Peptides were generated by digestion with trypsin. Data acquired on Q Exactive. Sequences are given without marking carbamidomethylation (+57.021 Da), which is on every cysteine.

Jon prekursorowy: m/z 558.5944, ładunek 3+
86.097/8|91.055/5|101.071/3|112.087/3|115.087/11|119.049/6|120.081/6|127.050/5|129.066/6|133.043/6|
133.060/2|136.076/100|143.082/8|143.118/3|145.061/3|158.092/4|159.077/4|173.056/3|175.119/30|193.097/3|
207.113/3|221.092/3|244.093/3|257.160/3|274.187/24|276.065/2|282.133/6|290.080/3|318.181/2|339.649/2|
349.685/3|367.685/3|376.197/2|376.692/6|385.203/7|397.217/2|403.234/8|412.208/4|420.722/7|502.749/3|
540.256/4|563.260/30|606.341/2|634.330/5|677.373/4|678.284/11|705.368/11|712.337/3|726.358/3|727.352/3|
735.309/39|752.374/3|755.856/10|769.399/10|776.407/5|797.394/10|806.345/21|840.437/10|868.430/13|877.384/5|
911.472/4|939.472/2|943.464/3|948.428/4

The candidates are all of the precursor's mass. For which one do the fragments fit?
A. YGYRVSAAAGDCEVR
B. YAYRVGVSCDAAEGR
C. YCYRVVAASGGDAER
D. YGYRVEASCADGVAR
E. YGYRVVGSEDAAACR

A, peptide YGYRVSAAAGDCEVR.

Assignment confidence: confident
Labelled peaks: 101.07 (int. AG-CO) | 112.09 (imm(R-NH3)) | 115.09 (int. AA-CO) | 129.07 (int. AG) | 133.04 (imm(C(cam))) | 136.08 (imm(Y)) | 143.08 (int. AA) | 145.06 (int. GD-CO) | 158.09 (y1-NH3) | 159.08 (int. SA) | 173.06 (int. GD) | 175.12 (y1) | 193.10 (a2) | 221.09 (b2) | 244.09 (int. AGD) | 257.16 (y2-NH3) | 274.19 (y2) | 276.07 (int. DC) | 282.13 (y4++) | 290.08 (int. CE) | 339.65 (y5++) | 403.23 (y3) | 540.26 (b4) | 563.26 (y4) | 678.28 (y5) | 726.36 (b6) | 727.35 (y13++) | 735.31 (y6) | 755.86 (y14++) | 769.40 (a7) | 797.39 (b7) | 806.35 (y7) | 840.44 (a8) | 868.43 (b8) | 877.38 (y8) | 911.47 (a9) | 939.47 (b9) | 948.43 (y9)